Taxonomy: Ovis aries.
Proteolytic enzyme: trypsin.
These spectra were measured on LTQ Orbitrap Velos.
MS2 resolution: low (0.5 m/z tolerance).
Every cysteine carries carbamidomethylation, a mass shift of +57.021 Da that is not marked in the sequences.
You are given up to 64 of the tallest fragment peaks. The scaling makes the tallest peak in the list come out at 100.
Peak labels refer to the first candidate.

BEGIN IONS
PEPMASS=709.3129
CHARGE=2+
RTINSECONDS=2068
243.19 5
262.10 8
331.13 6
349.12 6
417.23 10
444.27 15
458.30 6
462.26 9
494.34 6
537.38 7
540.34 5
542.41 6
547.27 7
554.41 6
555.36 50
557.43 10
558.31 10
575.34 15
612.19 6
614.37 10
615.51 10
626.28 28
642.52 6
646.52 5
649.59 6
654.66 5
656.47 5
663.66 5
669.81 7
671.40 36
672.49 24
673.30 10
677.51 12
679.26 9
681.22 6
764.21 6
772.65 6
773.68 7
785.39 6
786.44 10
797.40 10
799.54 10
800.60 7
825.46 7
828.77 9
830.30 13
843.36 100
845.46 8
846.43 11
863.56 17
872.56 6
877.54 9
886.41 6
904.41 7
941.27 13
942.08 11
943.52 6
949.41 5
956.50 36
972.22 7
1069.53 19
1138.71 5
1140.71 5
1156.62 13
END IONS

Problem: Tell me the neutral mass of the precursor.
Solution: Take the m/z, subtract 1.00728, multiply what remains by 2, and you get 1416.611 Da.

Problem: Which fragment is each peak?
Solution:
* 843.36 = y8
* 555.36 = y5
* 956.50 = y9
* 626.28 = y6
* 1069.53 = y10
* 863.56 = b8
* 444.27 = b4-H2O
* 575.34 = b5
* 1156.62 = y11
* 846.43 = b8-NH3
* 614.37 = b6-H2O
* 557.43 = b5-H2O
* 786.44 = y7
* 462.26 = b4
* 262.10 = b2
* 845.46 = b8-H2O
* 537.38 = y5-H2O
* 547.27 = a5
* 825.46 = y8-H2O
* 331.13 = b3-H2O
* 458.30 = y4
* 349.12 = b3
* 943.52 = b9-NH3
* 243.19 = y2
* 1138.71 = y11-H2O

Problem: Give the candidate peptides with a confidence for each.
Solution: M(ox)NSLLGCAPSQHS
Confidence: secure, 99%

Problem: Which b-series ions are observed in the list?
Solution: b2, b3, b4, b5 and b8.

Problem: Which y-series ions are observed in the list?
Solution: y2, y4, y5, y6, y7, y8, y9, y10 and y11.

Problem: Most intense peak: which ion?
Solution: m/z 843.36 is labelled y8, which refers to the last 8 residues (GCAPSQHS), charge 1+.

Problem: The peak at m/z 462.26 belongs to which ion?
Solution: mz=462.26; ion=b4; description=the first 4 residues (MNSL), charge 1+